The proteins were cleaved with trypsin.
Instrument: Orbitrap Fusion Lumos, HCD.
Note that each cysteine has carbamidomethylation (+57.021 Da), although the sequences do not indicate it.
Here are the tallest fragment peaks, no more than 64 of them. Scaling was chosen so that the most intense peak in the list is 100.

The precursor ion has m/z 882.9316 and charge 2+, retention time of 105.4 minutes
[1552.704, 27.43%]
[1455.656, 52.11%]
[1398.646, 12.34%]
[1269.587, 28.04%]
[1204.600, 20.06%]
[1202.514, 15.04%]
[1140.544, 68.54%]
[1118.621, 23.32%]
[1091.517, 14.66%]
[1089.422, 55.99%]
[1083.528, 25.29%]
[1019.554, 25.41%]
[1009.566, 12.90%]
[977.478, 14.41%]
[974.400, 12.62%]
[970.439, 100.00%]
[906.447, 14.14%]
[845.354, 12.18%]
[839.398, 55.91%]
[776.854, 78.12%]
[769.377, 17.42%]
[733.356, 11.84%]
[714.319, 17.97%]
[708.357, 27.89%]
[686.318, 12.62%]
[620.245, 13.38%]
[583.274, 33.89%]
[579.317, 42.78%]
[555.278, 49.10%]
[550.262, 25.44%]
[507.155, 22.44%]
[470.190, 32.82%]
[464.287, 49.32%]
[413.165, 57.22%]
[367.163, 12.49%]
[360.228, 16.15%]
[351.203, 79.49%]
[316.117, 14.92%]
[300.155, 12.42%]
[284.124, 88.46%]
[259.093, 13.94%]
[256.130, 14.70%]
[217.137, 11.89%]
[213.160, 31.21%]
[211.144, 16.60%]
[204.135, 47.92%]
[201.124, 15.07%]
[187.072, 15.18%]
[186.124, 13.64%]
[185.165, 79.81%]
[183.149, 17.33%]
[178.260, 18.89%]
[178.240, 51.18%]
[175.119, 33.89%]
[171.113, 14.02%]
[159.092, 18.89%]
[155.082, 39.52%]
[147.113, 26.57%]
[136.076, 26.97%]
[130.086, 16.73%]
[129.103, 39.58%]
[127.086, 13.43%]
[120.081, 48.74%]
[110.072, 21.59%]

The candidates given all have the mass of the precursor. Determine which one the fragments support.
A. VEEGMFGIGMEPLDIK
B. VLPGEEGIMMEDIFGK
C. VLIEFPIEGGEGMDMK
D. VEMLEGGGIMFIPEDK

B fits best. b and y ions matched in the spectrum: 1 for A, 15 for B, 4 for C and 1 for D.

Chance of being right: 99%
Labelled peaks:
| m/z | ion |
|---|---|
| 147.113 | y1 |
| 204.135 | y2 |
| 351.203 | y3 |
| 464.287 | y4 |
| 579.317 | y5 |
| 708.357 | y6 |
| 839.398 | y7 |
| 970.439 | y8 |
| 1083.528 | y9 |
| 1140.544 | y10 |
| 1269.587 | y11 |
| 1455.656 | y13 |
| 1552.704 | y14 |
| 776.854 | y14²⁺ |
| 213.160 | b2 |
| 129.103 | y1-H2O |
| 130.086 | y1-NH3 |
| 186.124 | y2-H2O |
| 185.165 | a2 |
| 127.086 | int(PG-CO) |
| 155.082 | int(PG) |
| 171.113 | int(GI) |
| 183.149 | int(LP-CO) |
| 187.072 | int(GE) |
| 211.144 | int(LP) |
| 259.093 | int(EE) |
| 284.124 | int(PGE) |
| 300.155 | int(EGI) |
| 316.117 | int(GEE) |
| 413.165 | int(PGEE) |
| 470.190 | int(PGEEG) |
| 507.155 | int(MMED) |
| 583.274 | int(PGEEGI) |
| 120.081 | immonium F |